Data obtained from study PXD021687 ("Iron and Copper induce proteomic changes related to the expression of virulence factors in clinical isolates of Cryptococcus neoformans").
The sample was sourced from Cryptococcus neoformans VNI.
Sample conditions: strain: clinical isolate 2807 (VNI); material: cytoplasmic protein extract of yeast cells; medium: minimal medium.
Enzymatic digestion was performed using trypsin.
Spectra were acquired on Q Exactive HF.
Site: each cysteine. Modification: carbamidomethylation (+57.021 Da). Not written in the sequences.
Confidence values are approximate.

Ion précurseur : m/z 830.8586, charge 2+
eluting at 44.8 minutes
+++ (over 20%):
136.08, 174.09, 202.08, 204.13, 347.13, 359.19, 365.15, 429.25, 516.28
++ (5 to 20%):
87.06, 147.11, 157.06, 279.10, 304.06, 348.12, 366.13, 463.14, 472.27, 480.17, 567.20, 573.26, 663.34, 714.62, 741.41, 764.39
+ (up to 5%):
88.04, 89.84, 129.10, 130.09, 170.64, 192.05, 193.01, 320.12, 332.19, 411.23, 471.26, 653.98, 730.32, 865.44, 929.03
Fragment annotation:
- 147.11: y1 +K
- 204.13: y2 +G
- 332.19: y3 +Q
- 429.25: y4 +P
- 516.28: y5 +S
- 663.34: y6 +F
- 764.39: y7 +T
- 865.44: y8 +T
- 730.32: y13(2+)
- 202.08: b2 +NS
- 365.15: b3 +Y
- 480.17: b4 +D
- 567.20: b5 +S
- 129.10: y1-H2O
- 130.09: y1-NH3
- 411.23: y4-H2O
- 347.13: b3-H2O
- 348.12: b3-NH3
- 463.14: b4-NH3
- 87.06: a1
- 174.09: a2
- 279.10: YD internal
- 366.13: SYD internal
- 88.04: imm D
- 136.08: imm Y
Candidates: {"NSYDSDNTTFSPQGK": "firm"}
Mods: none; Calculated monoisotopic mass: 1659.7013 Da; Precursor mass error: +0.8 ppm; Backbone bonds with an ion: 12 of 14; Protein: Proteasome subunit alpha type (CNAG_04071, J9VJH4); Location: 4-18; Protein's organism: Cryptococcus neoformans; Precursor neutral mass: 1659.703 Da